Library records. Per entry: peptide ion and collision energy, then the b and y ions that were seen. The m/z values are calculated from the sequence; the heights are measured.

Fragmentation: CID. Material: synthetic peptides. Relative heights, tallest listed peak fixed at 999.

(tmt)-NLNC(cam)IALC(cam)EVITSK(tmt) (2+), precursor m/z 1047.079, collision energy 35
344.213	180	b1
376.276	210	y1
457.297	200	b2
463.308	320	y2
564.355	719	y3
571.340	310	b3
677.440	509	y4
731.371	609	b4
776.508	370	y5
844.455	729	b5
875.476	50	y13++
905.551	310	y6
915.492	929	b6
1028.576	629	b7
1065.581	599	y7
1178.665	669	y8
1188.607	260	b8
1249.702	999	y9
1317.649	420	b9
1362.786	270	y10
1416.718	480	b10
1522.817	220	y11
1529.802	390	b11
1630.849	150	b12
1636.860	280	y12
1717.881	40	b13
1749.944	130	y13

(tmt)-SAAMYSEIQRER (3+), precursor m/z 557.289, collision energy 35
175.119	130	y1
230.635	50	y3++
294.664	20	y4++
304.162	50	y2
317.202	30	b1
351.206	330	y5++
388.239	50	b2
415.728	30	y6++
459.276	290	b3
460.263	80	y3
540.775	50	y8++
588.321	40	y4
590.317	490	b4
606.296	30	y9++
641.814	70	y10++
677.333	100	y11++
683.853	120	b10++
701.405	30	y5
748.374	999	b11++
753.380	170	b5
830.448	10	y6
840.412	70	b6
917.480	10	y7
969.455	190	b7
1082.539	20	b8

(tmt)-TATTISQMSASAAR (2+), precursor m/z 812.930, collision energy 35
317.193	50	y3
331.218	290	b1
402.255	350	b2
404.225	90	y4
454.716	10	y9++
475.262	140	y5
503.303	440	b3
562.294	230	y6
604.350	639	b4
647.825	20	y13++
693.335	250	y7
717.434	599	b5
821.393	170	y8
908.425	999	y9
932.525	380	b7
1021.510	519	y10
1063.566	250	b8
1122.557	719	y11
1150.598	160	b9
1221.635	90	b10
1223.605	689	y12
1294.642	689	y13
1308.667	110	b11
1379.704	40	b12
1450.741	260	b13

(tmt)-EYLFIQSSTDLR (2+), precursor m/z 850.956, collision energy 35
288.203	559	y2
359.213	160	b1
403.230	10	y3
504.278	20	y4
522.276	240	b2
591.310	50	y5
635.360	360	b3
678.342	120	y6
782.429	500	b4
806.400	180	y7
895.513	360	b5
919.484	220	y8
1023.571	260	b6
1066.553	370	y9
1110.603	90	b7
1179.637	210	y10
1197.635	40	b8
1298.683	20	b9
1342.700	220	y11
1413.710	999	b10
1526.794	60	b11

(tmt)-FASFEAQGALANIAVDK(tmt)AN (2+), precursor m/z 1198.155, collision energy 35
377.239	100	b1
448.276	140	b2
535.308	190	b3
561.356	500	y3
664.890	20	y11++
676.383	220	y4
682.376	190	b4
757.430	40	y13++
775.451	190	y5
811.419	999	b5
846.488	430	y6
857.470	20	y15++
882.456	549	b6
959.572	220	y7
974.521	20	y17++
1010.039	100	y18++
1010.514	889	b7
1067.536	480	b8
1073.615	480	y8
1096.609	539	b17++
1132.128	769	b18++
1138.573	979	b9
1144.652	649	y9

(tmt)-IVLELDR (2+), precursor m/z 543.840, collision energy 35
175.119	330	y1
290.146	20	y2
343.254	220	b1
403.230	390	y3
442.323	230	b2
532.273	50	y4
555.407	170	b3
645.357	110	y5
684.449	709	b4
744.425	350	y6
797.533	180	b5
912.560	999	b6

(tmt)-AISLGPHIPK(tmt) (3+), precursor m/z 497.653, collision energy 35
301.207	10	b1
376.276	90	y1
410.766	30	y5++
414.291	10	b2
439.276	480	y6++
453.274	979	b7++
473.328	999	y2
501.323	20	b3
509.816	170	b8++
539.335	30	y8++
558.342	20	b9++
586.413	100	y3
595.877	40	y9++
614.407	50	b4
671.429	90	b5
768.482	30	b6
905.541	20	b7

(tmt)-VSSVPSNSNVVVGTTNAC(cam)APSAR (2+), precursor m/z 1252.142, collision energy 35
416.271	70	b2
430.241	40	y4
501.278	70	y5
503.303	190	b3
602.371	450	b4
602.791	50	y12++
661.309	50	y6
699.424	10	b5
732.346	80	y7
786.456	40	b6
846.389	80	y8
859.418	20	y17++
900.499	90	b7
947.436	120	y9
951.460	30	y19++
987.531	30	b8
1000.995	30	y20++
1048.484	50	y10
1088.027	50	y22++
1101.574	100	b9
1105.505	649	y11
1200.642	280	b10
1204.574	390	y12
1299.711	290	b11
1303.642	260	y13
1398.779	370	b12
1402.711	60	y14
1455.800	20	b13
1516.754	70	y15
1556.848	40	b14
1603.786	90	y16
1657.896	20	b15
1717.829	30	y17
1771.939	60	b16
1804.861	100	y18
1842.976	40	b17
1901.913	999	y19

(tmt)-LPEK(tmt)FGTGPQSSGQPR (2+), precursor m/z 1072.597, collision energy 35
343.254	90	b1
457.252	10	y4
544.284	20	y5
569.350	40	b3
631.316	30	y6
757.443	10	b10++
788.426	160	y13++
800.959	20	b11++
844.475	10	b12++
856.427	50	y8
872.985	20	b13++
901.473	999	y15++
913.449	80	y9
926.608	70	b4
937.015	130	b14++
985.541	30	b15++
1014.496	30	y10
1130.697	20	b6
1218.586	90	y12
1231.745	30	b7
1288.767	30	b8
1513.878	30	b10
1575.844	60	y13
1744.963	10	b13
1801.939	320	y15
1873.022	30	b14
1970.075	20	b15

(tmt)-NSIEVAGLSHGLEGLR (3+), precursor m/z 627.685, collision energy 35
288.203	20	y2
294.179	10	y5++
322.690	10	y6++
344.213	30	b1
345.224	210	y3
391.219	420	y7++
431.245	80	b2
434.735	280	y8++
474.267	150	y4
491.277	150	y9++
519.788	320	y10++
544.329	140	b3
555.307	170	y11++
587.351	240	y5
604.841	190	y12++
619.341	80	b10++
644.373	999	y6
647.851	130	b11++
669.362	70	y13++
673.372	659	b4
704.393	180	b12++
725.904	50	y14++
768.915	250	b13++
769.420	280	y15++
772.440	340	b5
781.432	579	y7
797.425	160	b14++
843.477	240	b6
853.967	230	b15++
868.464	599	y8
900.499	569	b7
981.548	70	y9
1013.583	190	b8
1038.569	220	y10
1100.615	200	b9
1109.606	90	y11
1208.675	20	y12

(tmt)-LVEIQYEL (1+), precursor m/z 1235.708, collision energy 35
343.254	10	b1
442.323	140	b2
571.365	549	b3
684.449	450	b4
812.508	839	b5
975.571	659	b6
1104.614	999	b7